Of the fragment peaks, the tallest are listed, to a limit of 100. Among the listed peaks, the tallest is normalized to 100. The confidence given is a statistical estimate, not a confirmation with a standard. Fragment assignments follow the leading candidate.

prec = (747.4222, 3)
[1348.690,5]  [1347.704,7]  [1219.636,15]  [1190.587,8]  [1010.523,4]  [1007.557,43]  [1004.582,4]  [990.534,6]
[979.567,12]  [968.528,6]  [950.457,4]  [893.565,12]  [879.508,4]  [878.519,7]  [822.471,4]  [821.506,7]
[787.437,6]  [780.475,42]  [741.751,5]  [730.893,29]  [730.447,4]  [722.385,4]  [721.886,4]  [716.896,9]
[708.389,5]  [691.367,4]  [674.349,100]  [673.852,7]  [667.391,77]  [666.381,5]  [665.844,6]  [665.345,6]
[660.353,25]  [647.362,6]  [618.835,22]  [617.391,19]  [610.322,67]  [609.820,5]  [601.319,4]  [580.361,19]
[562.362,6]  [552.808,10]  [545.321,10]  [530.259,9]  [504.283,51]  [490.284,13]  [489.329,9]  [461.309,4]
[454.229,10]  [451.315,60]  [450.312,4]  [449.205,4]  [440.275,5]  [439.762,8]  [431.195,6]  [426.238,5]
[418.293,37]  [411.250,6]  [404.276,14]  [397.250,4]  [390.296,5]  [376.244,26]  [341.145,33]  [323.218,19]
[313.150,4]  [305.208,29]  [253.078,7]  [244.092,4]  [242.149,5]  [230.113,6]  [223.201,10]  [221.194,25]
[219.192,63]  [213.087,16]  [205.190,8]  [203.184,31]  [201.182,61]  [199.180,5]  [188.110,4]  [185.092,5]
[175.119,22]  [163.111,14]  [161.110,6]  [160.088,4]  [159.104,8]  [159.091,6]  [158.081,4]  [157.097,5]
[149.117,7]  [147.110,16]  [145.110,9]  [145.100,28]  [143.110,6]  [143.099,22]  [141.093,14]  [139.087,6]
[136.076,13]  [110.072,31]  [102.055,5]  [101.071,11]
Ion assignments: [(451.32, "y1"), (580.36, "y2"), (667.39, "y3"), (780.48, "y4"), (893.57, "y5"), (461.31, "b1"), (411.25, "b4 2+"), (878.52, "b5"), (439.76, "b5 2+"), (1007.56, "b6"), (504.28, "b6 2+"), (552.81, "b7 2+"), (1219.64, "b8"), (610.32, "b8 2+"), (1347.70, "b9"), (674.35, "b9 2+"), (730.89, "b10 2+"), (787.44, "b11 2+"), (1004.58, "y6-NH3"), (990.53, "b6-NH3"), (601.32, "b8-H2O 2+"), (665.35, "b9-H2O 2+"), (665.84, "b9-NH3 2+"), (721.89, "b10-H2O 2+"), (722.39, "b10-NH3 2+"), (979.57, "a6"), (741.75, "parent-NH3 3+"), (185.09, "int. PD-CO"), (213.09, "int. PD"), (242.15, "int. QL"), (244.09, "int. DQ"), (341.15, "int. PDQ"), (431.20, "int. FGEP"), (454.23, "int. PDQL"), (101.07, "imm Q"), (102.06, "imm E")]
Match: (+304.21)-RNVFGEPDQLISEK(+304.21)
Chance of being right: 99%
Modified residues: an iTRAQ 8-plex tag on the N-terminus and an iTRAQ 8-plex tag on K14
Elemental formula: C85[13C]14H162N26[15N]2O30
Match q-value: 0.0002
Measured neutral mass: 2239.245 Da
Residues whose order the peaks leave open: N2-F4

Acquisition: This sample is of Penaeus vannamei origin. Digestion: trypsin. The instrument used was Q Exactive HF.